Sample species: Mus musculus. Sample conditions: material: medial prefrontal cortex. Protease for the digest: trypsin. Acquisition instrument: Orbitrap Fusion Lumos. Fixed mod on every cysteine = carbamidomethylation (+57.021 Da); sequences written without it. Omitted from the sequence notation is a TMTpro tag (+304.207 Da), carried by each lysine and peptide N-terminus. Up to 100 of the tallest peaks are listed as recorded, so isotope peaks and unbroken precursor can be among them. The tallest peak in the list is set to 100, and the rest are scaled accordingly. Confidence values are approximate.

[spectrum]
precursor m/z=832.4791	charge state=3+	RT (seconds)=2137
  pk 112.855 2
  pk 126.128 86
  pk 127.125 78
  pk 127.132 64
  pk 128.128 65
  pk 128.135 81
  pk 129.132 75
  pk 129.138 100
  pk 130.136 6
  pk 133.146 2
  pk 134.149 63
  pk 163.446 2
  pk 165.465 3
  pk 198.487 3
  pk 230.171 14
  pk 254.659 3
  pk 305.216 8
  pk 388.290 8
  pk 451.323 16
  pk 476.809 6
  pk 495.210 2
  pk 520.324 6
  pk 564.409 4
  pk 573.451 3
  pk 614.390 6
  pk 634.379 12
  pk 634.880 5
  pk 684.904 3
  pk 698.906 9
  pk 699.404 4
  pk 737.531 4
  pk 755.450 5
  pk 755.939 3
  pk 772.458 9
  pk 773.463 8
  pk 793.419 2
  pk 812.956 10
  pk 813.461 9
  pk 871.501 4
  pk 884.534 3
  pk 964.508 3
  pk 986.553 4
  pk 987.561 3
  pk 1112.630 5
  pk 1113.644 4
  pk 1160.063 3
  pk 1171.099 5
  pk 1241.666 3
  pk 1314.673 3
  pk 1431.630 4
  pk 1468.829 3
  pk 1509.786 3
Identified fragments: 451.323 y1, 614.390 y2, 772.458 y4, 986.553 y6, 737.531 b1, 476.809 b3 2+, 520.324 b4 2+, 634.379 b6 2+, 698.906 b7 2+, 755.450 b8 2+, 812.956 b9 2+, 305.216 whole tag, 126.128 tag reporter, 127.125 tag reporter, 127.132 tag reporter, 128.128 tag reporter, 128.135 tag reporter, 129.132 tag reporter, 129.138 tag reporter, 130.136 tag reporter, 133.146 tag reporter, 134.149 tag reporter, 634.880 b6 2+ M+1, 699.404 b7 2+ M+1, 773.463 y4 M+1, 813.461 b9 2+ M+1, 987.561 y6 M+1
Leading candidate: KSQSIDEIDVGTYK 99%
Calculated monoisotopic mass: 2494.4101 Da
Precursor mass error: +2.2 ppm
Explained intensity: 89%
Bond coverage: 10 of 13
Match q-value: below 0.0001
Source protein: Leucine-rich repeat-containing protein 7 (Lrrc7, Q80TE7)
Observed mass: 2494.415 Da
Stretches of unproven order: S2-Q3, I5-D6, G11-T12